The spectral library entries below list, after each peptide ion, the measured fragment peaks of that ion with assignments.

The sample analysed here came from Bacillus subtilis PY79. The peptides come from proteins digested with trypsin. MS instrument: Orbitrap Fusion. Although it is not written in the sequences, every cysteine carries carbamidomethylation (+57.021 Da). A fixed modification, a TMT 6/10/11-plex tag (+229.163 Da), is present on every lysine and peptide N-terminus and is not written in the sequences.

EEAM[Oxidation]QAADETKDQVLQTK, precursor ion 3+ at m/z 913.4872
101.071 1 imm. Q
110.071 1
120.081 1
136.076 2
138.055 3
158.137 1
175.119 1
176.160 4
188.160 4
225.160 1
226.120 1
230.171 24 cleaved tag
248.182 3
259.268 100
317.259 1
331.220 4 a1
359.215 5 b1
376.278 13 y1
402.257 2
460.263 4 a2
473.332 1
477.326 7 y2
488.258 6 b2
505.321 2
519.263 1
531.302 2 a3
559.296 6 b3
588.357 1 y3-NH3
605.386 5 y3
642.334 2 b4-CH4SO
668.387 3
686.371 2
687.375 4
718.471 6 y4
729.440 3
742.396 1
744.419 1
759.970 1 y9^2
770.394 3 b5-CH4SO
772.466 2
779.415 1
800.468 4
813.424 1
815.485 1 y10-H2O^2
817.544 2 y5
824.495 4 y10^2
841.430 2 b6-CH4SO
849.960 2
863.812 4
870.544 1
893.499 4
908.486 1
915.981 2
917.523 1 y12^2
928.572 2 y6-NH3
929.476 4
932.506 1
945.601 4 y6
950.522 9
1027.499 7 b8-CH4SO
1049.593 2
1060.630 2 y7
1094.112 1
1159.127 1
1223.156 1
1249.666 2
1417.890 4 y8
1729.879 11 b12-CH4SO
1905.091 3 y13
1956.002 5
2069.097 3
2198.151 3 b16-CH4SO
2516.342 19
2656.439 6
2673.466 31
Match confidence: high, 99%